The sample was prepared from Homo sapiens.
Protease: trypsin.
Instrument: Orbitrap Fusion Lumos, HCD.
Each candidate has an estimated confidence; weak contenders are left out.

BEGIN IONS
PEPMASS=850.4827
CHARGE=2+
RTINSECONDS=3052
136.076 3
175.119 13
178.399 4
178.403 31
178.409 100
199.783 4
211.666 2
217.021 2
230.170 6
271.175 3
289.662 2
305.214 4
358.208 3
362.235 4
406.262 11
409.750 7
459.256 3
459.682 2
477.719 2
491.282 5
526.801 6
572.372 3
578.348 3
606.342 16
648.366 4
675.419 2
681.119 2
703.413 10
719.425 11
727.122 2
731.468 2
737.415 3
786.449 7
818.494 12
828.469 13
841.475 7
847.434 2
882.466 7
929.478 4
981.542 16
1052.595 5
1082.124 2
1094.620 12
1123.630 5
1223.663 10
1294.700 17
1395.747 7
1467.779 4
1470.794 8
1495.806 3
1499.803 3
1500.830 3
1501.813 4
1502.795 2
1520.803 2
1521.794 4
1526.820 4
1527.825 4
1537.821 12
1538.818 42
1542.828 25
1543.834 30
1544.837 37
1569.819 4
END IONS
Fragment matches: y_1 175.119, y_6 648.366, y_8 882.466, y_10 1094.620, y_11 1223.663, y_12 1294.700, b_1 406.262, b_3 606.342, b_4 719.425, b_5 818.494, b_7 1052.595, b_8 1123.630, y_2-17 271.175, y_3-17 358.208, y_4-17 459.256, a_3 578.348, precursor-18^2 841.475, immonium Y 136.076, cleaved tag 305.214
Peptide matches: {"(+304.21)-TAEIVYAATTSLR": "99%"}
Modifications: a TMTpro tag on the N-terminus | Formula: C69[13C]7H127N17[15N]2O24 | Theoretical neutral mass: 1698.9477 Da | Precursor error: +1.9 ppm | Matched intensity: 25% | Backbone bonds with an ion: 8 of 12 | Source protein: Dual E2 ubiquitin-conjugating enzyme/E3 ubiquitin-protein ligase BIRC6 (BIRC6, Q9NR09) | Residues: 4484-4496